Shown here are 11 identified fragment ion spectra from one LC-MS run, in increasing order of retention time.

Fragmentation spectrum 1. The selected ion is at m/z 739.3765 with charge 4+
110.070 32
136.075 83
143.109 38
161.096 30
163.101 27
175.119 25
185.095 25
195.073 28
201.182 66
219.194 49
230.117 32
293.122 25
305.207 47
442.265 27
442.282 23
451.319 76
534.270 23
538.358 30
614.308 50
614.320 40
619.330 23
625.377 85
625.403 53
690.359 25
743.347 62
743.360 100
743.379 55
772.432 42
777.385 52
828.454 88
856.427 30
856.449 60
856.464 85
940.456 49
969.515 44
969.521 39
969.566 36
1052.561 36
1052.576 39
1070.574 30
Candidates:
1. (itraq8)-HGDEIITSTTSNYETQTFSSK(itraq8) (prob. 90%)
Molecular formula: C113[13C]14H200N32[15N]2O46
Labelled peaks: 110.070 (imm H) | 136.075 (imm Y) | 442.265 (b1) | 451.319 (y1) | 538.358 (y2) | 614.320 (b3) | 625.377 (y3) | 743.360 (b4) | 828.454 (a5) | 856.449 (b5) | 856.464 (y5-NH3) | 969.521 (b6) | 1052.561 (b7-H2O) | 1070.574 (b7)

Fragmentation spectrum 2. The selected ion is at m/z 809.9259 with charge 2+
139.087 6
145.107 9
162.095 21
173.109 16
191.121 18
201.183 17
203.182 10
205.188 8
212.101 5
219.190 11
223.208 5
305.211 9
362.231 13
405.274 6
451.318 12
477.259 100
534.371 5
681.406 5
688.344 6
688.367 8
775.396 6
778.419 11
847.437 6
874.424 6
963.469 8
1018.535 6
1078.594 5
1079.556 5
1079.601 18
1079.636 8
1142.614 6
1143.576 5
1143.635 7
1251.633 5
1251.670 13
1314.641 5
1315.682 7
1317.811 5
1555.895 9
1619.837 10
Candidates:
1. (itraq8)-GDPNWFM(ox)K(itraq8) (prob. 99%)
Molecular formula: C60[13C]14H111N17[15N]2O19S
Labelled peaks: 305.211 (tag ion) | 362.231 (b1) | 451.318 (y1) | 477.259 (b2) | 688.367 (b4) | 874.424 (b5) | 1078.594 (y6-CH4SO) | 1142.614 (y6)

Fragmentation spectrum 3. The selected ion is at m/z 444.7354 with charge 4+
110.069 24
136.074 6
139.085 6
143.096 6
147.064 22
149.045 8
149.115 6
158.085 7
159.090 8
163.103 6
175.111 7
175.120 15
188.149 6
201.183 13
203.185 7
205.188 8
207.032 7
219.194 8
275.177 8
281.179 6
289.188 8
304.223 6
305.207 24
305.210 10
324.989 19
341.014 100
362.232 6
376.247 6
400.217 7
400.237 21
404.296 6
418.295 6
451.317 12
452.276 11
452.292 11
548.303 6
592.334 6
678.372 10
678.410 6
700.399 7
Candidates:
1. (itraq8)-FPEHELGFDPQR (prob. 85%)
Molecular formula: C74[13C]7H118N21[15N]O23
Labelled peaks: 110.069 (imm H) | 175.120 (y1) | 305.210 (tag ion) | 400.237 (y3) | 452.276 (b1) | 678.372 (b3)

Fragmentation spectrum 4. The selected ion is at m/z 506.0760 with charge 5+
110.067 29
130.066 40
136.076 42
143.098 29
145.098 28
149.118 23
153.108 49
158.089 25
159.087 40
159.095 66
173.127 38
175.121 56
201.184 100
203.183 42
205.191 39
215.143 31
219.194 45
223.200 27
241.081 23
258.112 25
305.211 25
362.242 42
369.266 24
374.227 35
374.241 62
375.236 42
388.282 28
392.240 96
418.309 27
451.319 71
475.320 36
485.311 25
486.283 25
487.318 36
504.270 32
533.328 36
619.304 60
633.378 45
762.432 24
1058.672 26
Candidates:
1. (itraq8)-SIQEIQELDK(itraq8)DDESLR (prob. 90%)
Molecular formula: C93[13C]14H180N28[15N]2O39
Labelled peaks: 175.121 (y1) | 305.211 (tag ion) | 375.236 (y3) | 392.240 (b1) | 487.318 (b2-H2O) | 504.270 (y4) | 619.304 (y5) | 633.378 (b3) | 762.432 (b4)

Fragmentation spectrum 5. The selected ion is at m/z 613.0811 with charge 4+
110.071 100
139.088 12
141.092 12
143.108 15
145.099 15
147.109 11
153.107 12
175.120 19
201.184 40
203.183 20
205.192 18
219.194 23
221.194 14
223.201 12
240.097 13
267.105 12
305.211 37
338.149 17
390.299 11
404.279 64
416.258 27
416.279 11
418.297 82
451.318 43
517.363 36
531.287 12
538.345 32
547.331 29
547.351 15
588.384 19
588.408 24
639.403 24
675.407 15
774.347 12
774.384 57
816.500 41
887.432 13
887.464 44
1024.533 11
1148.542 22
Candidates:
1. (itraq8)-LEQENDDLAHELVTSK(itraq8) (prob. 90%)
Molecular formula: C91[13C]14H173N27[15N]2O37
Labelled peaks: 110.071 (imm H) | 305.211 (tag ion) | 390.299 (a1) | 418.297 (b1) | 451.318 (y1) | 538.345 (y2) | 547.331 (b2) | 639.403 (y3) | 675.407 (b3) | 1148.542 (b7)

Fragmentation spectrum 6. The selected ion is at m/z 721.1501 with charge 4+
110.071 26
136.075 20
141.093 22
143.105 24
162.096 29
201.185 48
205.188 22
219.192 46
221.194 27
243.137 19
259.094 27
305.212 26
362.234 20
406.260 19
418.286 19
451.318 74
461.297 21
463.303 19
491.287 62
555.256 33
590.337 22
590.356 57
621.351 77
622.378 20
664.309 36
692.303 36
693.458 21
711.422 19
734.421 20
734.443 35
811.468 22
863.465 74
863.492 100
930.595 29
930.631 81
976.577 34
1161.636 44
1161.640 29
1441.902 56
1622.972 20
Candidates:
1. (itraq8)-TTNIELQGVPNDEVHPLLGVK(itraq8) (prob. 90%)
Molecular formula: C114[13C]14H213N33[15N]2O39
Labelled peaks: 110.071 (imm H) | 305.212 (tag ion) | 406.260 (b1) | 451.318 (y1) | 621.351 (b3) | 692.303 (internal PNDEVH) | 734.443 (b4) | 811.468 (y12^2) | 930.631 (y6) | 1161.640 (b8)

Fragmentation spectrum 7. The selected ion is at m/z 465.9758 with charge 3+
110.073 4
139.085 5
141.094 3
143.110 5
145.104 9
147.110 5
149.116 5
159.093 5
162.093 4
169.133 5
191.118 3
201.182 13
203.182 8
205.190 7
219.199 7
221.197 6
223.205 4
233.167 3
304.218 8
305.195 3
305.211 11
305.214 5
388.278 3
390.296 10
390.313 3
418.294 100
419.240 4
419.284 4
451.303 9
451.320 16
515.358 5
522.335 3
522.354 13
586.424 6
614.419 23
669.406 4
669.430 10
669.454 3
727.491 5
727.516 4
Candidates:
1. (itraq8)-LPVIFAK(itraq8) (prob. 99%)
Molecular formula: C54[13C]14H114N14[15N]2O14
Labelled peaks: 305.214 (tag ion) | 390.296 (a1) | 418.294 (b1) | 451.320 (y1) | 515.358 (b2) | 522.354 (y2) | 586.424 (a3) | 614.419 (b3) | 669.430 (y3) | 727.491 (b4)

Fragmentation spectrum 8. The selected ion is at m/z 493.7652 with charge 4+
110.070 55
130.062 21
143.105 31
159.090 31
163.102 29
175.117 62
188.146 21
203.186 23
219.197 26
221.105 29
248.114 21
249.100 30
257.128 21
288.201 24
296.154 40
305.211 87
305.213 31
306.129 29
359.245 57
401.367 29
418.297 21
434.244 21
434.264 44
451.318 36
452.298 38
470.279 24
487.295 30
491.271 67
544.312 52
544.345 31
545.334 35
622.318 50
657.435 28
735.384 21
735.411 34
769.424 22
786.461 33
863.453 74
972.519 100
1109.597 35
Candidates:
1. (itraq8)-EGMLQHWELGQALR (prob. 99%)
Molecular formula: C80[13C]7H138N25[15N]O24S
Labelled peaks: 110.070 (imm H) | 159.090 (imm W) | 175.117 (y1) | 288.201 (y2) | 305.211 (tag ion) | 359.245 (y3) | 434.264 (b1) | 470.279 (y4-NH3) | 487.295 (y4) | 491.271 (b2) | 544.312 (y5) | 622.318 (b3) | 735.411 (b4) | 769.424 (y7-NH3) | 786.461 (y7) | 863.453 (b5) | 972.519 (y8) | 1109.597 (y9)

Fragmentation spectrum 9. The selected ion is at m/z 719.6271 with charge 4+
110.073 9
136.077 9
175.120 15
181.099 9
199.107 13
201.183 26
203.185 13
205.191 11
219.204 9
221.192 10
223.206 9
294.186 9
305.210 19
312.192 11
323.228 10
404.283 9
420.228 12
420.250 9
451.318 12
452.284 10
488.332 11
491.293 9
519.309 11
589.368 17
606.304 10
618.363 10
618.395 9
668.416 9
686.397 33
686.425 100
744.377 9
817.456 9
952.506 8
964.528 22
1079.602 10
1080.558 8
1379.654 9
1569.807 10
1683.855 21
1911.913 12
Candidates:
1. (itraq8)-WDETK(itraq8)GEDNIDFMPTILSR (prob. 90%)
Molecular formula: C113[13C]14H199N31[15N]2O40S
Labelled peaks: 175.120 (y1) | 312.192 (internal PTI) | 491.293 (b1) | 589.368 (y5) | 668.416 (y6-H2O) | 686.425 (y6) | 817.456 (y7) | 964.528 (y8) | 1569.807 (b8) | 1683.855 (b9)

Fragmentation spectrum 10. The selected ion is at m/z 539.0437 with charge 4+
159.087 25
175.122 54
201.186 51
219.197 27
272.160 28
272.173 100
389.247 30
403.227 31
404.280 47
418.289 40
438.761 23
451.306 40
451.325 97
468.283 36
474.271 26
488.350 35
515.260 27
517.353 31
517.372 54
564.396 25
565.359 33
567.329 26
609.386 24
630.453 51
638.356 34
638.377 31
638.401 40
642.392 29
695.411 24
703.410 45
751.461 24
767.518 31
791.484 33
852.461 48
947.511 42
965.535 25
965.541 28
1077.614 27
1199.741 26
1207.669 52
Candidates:
1. (itraq8)-HTVYAALQDFSQVTLR (prob. 90%)
Molecular formula: C90[13C]7H153N26[15N]O28
Labelled peaks: 175.122 (y1) | 272.160 (b2^2) | 389.247 (y3) | 403.227 (b4^2) | 474.271 (b6^2) | 642.392 (b3) | 703.410 (y6) | 947.511 (b6)

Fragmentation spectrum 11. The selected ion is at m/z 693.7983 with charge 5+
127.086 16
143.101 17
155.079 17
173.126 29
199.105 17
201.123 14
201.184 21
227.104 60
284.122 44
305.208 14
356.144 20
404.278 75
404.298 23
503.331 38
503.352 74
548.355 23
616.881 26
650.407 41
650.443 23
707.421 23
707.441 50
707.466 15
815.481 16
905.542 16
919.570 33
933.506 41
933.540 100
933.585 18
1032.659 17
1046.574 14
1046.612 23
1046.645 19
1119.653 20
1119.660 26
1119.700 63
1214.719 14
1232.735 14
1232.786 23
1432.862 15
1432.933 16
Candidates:
1. (itraq8)-VVFGPELVSLGPEEQFTVLSLSAGRPK(itraq8) (prob. 90%)
Molecular formula: C145[13C]14H258N38[15N]2O45
Labelled peaks: 201.123 (internal SL) | 227.104 (internal PE) | 356.144 (internal PEE) | 404.278 (b1) | 503.352 (b2) | 616.881 (y9^2) | 650.407 (b3) | 707.441 (b4) | 905.542 (a6) | 919.570 (y6) | 933.540 (b6) | 1032.659 (y7) | 1046.612 (b7) | 1119.660 (y8) | 1214.719 (b9-H2O) | 1232.735 (b9) | 1232.786 (y9) | 1432.862 (y11)

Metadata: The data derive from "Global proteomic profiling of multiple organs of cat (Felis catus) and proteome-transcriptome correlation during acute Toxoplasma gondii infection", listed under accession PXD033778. organism=Felis catus. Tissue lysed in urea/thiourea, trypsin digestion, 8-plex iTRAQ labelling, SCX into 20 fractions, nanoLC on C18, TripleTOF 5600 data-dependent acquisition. Experimental condition: time: 7 days post-infection. Protease used: trypsin. The mass spectrometer was TripleTOF 5600.